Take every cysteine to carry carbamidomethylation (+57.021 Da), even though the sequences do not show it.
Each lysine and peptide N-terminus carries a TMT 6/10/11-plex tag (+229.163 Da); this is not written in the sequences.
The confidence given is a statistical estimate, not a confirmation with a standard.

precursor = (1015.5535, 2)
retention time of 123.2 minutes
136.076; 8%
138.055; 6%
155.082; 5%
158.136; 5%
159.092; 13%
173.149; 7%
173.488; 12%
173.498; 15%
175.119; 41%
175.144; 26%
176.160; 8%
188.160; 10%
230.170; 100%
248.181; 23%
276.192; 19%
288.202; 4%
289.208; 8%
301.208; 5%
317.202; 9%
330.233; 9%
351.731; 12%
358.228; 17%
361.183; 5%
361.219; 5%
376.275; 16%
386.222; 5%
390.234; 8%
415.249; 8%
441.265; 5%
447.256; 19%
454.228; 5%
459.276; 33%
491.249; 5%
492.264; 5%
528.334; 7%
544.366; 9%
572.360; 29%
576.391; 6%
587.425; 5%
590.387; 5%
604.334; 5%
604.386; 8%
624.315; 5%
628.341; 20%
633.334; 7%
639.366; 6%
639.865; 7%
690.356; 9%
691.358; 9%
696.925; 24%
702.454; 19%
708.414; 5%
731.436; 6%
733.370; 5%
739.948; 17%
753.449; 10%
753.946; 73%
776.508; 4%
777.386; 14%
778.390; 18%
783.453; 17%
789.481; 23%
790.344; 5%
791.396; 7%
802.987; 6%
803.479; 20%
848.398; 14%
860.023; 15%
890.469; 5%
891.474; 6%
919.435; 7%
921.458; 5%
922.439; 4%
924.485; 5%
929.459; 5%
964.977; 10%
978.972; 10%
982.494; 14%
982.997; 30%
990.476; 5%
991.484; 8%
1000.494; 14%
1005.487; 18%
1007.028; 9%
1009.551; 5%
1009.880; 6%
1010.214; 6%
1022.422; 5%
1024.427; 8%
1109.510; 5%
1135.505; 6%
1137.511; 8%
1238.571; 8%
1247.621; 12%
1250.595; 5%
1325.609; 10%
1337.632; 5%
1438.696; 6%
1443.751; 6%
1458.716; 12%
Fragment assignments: 376.28 y1+ +K, 576.39 y3+ +TV, 776.51 y5+ +TV, 491.25 b2+ +CT, 604.33 b3+ +I, 733.37 b4+ +E, 848.40 b5+ +D, 919.44 b6+ +A, 990.48 b7+ +A, 1337.63 b10-H2O+, 1007.03 p-NH3++, 136.08 immonium Y, 230.17 intact tag
ID: CTIEDAATYTVTVK
Est. probability: 90%
Competing matches: none
Mods: only the fixed ones
Intensity explained: 16%
Backbone bonds with an ion: 9 of 13
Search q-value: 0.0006
Order not shown by the fragments: C1-T2, T8-Y9, T10-V11, T12-V13

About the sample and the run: Species: Sus scrofa domesticus. Recorded for this sample: strain: Large White; material: myocardial tissue. Proteolytic enzyme: trypsin. MS instrument: Orbitrap Fusion | fragmentation: HCD.